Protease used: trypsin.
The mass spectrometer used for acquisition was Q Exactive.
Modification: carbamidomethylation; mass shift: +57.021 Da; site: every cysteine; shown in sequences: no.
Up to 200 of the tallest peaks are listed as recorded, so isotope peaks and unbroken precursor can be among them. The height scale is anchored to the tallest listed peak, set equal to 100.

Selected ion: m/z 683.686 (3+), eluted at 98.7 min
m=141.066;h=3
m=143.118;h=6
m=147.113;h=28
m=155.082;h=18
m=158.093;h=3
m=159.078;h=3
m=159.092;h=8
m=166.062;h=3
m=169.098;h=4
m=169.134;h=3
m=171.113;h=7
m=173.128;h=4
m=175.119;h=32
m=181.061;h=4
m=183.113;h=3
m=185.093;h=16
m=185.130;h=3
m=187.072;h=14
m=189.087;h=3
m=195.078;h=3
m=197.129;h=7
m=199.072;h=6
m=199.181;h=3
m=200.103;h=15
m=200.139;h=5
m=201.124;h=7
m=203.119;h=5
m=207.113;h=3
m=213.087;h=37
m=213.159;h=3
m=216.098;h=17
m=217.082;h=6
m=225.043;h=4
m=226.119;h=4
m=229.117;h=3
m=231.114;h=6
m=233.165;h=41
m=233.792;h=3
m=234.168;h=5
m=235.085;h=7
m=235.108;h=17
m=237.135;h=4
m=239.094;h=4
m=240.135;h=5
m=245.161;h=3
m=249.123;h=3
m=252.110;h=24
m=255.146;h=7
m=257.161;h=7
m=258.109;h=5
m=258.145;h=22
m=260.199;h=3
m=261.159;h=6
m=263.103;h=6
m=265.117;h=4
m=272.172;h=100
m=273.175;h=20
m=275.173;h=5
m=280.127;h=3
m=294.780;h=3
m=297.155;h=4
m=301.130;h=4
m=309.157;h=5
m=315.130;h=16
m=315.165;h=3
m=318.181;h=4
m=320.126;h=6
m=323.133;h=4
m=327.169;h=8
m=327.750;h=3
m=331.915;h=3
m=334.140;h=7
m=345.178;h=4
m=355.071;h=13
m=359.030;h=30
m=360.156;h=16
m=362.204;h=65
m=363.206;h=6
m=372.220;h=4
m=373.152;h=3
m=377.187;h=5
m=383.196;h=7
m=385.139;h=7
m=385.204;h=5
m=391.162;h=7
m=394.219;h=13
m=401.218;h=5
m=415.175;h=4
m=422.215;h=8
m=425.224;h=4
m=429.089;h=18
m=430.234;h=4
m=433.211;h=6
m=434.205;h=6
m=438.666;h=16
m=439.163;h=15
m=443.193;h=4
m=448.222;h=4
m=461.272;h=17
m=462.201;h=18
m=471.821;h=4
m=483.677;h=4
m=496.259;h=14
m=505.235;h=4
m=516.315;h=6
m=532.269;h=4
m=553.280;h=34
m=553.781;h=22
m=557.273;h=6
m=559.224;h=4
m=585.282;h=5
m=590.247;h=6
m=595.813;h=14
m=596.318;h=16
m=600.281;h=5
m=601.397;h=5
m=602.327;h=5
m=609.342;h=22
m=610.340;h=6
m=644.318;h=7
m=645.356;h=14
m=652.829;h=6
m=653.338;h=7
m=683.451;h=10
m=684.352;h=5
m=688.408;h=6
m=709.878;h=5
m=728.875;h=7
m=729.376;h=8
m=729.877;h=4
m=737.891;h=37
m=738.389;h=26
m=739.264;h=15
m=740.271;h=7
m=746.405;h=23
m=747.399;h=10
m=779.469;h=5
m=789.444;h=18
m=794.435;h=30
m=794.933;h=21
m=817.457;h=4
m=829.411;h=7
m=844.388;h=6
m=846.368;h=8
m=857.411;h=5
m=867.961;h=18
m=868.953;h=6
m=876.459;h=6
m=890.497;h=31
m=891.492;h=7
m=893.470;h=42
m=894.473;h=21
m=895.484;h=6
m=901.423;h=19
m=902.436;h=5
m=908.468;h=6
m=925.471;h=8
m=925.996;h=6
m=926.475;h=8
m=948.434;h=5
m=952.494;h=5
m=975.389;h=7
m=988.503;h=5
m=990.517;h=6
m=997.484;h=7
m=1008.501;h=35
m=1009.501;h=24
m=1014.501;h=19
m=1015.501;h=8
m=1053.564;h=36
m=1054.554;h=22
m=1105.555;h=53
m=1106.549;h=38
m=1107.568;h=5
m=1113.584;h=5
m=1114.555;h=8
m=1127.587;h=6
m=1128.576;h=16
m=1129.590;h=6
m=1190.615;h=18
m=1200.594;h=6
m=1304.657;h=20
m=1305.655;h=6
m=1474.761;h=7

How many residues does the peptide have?
Residue count: 19.

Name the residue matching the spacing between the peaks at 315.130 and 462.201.
Observed difference: 147.071. Matching residue: phenylalanine (F). Residue mass: 147.068.

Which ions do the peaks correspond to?
147.11 is y1, 200.10 is b3, 257.16 is y2-H2O, 258.11 is internal AAD, 258.15 is y2-NH3, 275.17 is y2, 297.16 is internal VSQ-H2O, 315.13 is b4, 315.17 is internal VSQ, 318.18 is internal FIG, 334.14 is internal ADF, 345.18 is y3-NH3, 362.20 is y3, 363.21 is y3 isotope, 415.18 is internal NHY, 422.22 is internal GINH, 433.21 is internal DFIG, 434.21 is a5, 461.27 is y4, 462.20 is b5, 557.27 is b6-H2O, 595.81 is y10²⁺, 596.32 is y10²⁺ isotope, 644.32 is y11-NH3²⁺, 652.83 is y11²⁺, 688.41 is y6, 728.88 is y13-H2O²⁺, 729.38 is y13-NH3²⁺, 729.88 is y13-NH3²⁺ isotope, 737.89 is y13²⁺, 738.39 is y13²⁺ isotope, 789.44 is y7, 794.44 is y14²⁺, 794.93 is y14²⁺ isotope, 867.96 is y15²⁺, 890.50 is y8, 925.47 is y16²⁺, 952.49 is y17-NH3²⁺, 1053.56 is y9, 1190.62 is y10, 1304.66 is y11, 1305.66 is y11 isotope, 1474.76 is y13

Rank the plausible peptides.
GAADFIGINHYTTNLVSQK (very strong)

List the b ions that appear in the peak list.
b3, b4 and b5.

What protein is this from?
beta-glucosidase (MEDL_24488, A0A8S3RP85), residues 722 to 740.

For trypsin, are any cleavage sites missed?
No missed cleavages.

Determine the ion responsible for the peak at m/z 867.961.
You are looking at y15²⁺ at m/z 867.961, which corresponds to the last 15 residues (FIGINHYTTNLVSQK), charge 2+.